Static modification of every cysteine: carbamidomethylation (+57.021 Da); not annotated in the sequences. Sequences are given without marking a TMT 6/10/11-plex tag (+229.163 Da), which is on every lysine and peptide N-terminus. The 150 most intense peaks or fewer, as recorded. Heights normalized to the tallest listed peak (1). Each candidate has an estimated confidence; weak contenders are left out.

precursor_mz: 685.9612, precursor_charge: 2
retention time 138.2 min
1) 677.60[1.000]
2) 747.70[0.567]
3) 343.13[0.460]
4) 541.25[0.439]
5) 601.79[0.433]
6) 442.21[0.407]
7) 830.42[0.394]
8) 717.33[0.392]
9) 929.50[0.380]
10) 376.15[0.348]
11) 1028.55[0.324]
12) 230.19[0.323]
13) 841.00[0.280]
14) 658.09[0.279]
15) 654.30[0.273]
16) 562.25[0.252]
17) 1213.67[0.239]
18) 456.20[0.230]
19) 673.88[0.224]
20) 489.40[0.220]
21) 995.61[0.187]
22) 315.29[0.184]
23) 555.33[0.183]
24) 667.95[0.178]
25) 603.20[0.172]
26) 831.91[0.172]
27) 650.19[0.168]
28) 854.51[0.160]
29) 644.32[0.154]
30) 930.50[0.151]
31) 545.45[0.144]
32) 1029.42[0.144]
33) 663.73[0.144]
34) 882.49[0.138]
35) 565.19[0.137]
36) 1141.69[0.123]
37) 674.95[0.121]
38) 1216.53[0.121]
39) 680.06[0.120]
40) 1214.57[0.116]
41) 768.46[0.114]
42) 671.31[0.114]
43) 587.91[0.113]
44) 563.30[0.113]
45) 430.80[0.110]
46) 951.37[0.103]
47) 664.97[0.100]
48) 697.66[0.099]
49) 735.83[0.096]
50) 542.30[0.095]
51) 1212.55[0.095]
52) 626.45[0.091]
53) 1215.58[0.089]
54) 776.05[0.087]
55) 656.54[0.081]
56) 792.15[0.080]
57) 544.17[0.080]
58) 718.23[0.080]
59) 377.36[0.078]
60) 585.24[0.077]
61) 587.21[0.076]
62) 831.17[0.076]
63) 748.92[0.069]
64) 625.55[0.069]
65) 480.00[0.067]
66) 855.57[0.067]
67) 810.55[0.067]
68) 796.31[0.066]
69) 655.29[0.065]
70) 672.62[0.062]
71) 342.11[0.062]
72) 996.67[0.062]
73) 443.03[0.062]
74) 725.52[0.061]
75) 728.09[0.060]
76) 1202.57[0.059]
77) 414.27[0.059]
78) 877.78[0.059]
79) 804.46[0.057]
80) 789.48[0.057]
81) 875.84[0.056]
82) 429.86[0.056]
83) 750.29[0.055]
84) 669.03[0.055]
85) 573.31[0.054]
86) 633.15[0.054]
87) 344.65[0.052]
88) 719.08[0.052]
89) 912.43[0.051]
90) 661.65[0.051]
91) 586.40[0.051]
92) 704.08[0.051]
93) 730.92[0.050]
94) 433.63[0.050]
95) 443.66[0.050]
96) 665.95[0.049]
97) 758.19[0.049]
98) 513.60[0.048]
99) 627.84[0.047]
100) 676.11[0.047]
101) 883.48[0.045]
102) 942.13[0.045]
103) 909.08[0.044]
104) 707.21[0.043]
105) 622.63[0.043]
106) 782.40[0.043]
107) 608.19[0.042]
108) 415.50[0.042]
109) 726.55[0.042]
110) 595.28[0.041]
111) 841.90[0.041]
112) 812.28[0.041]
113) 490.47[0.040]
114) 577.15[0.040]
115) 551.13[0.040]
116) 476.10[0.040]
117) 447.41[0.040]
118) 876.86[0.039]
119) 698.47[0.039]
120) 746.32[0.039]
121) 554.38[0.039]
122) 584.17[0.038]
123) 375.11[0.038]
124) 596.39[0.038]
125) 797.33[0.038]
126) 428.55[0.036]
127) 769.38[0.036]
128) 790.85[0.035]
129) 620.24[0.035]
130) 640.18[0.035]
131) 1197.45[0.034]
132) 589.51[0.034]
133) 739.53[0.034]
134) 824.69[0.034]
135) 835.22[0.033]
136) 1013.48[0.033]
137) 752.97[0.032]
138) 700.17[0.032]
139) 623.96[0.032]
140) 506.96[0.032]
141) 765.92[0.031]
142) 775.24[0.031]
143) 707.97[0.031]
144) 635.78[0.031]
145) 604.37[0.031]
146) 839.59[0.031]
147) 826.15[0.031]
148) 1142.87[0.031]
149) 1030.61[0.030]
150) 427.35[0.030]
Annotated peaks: y1 +K 376.15 | y2 +L 489.40 | y3 +N 603.20 | y4 +N 717.33 | y5 +L 830.42 | y6 +V 929.50 | y7 +V 1028.55 | b1 +L 343.13 | b2 +V 442.21 | b3 +V 541.25 | b4 +L 654.30 | b5 +N 768.46 | b6 +N 882.49 | b7 +L 995.61 | y3-H2O 585.24 | y6-NH3 912.43 | a1 315.29 | a2 414.27 | b2 M+1 443.03 | y2 M+1 490.47 | b3 M+1 542.30 | y3 M+1 604.37 | b4 M+1 655.29 | y4 M+1 718.23 | b5 M+1 769.38 | b6 M+1 883.48 | y6 M+1 930.50 | b7 M+1 996.67 | y7 M+1 1029.42
Best candidate: LVVLNNLK
How sure: almost certain, 99%
Calculated mass: 1369.9063 Da
Share of listed intensity explained: 33%
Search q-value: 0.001
Observed mass: 1369.908 Da
Residues the ladder does not order: none

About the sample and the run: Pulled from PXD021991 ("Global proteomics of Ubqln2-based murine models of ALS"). Species in the dataset: Homo sapiens and Mus musculus. Recorded for this sample: material: hippocampus; tmt channels: Ubqln2 knockout and wild type littermates mixed; method: TMT10-plex SPS-MS3, Orbitrap Fusion; fraction: 3. Enzyme: trypsin. Fragmentation = CID. Expect fragment mass errors of up to 0.5 m/z.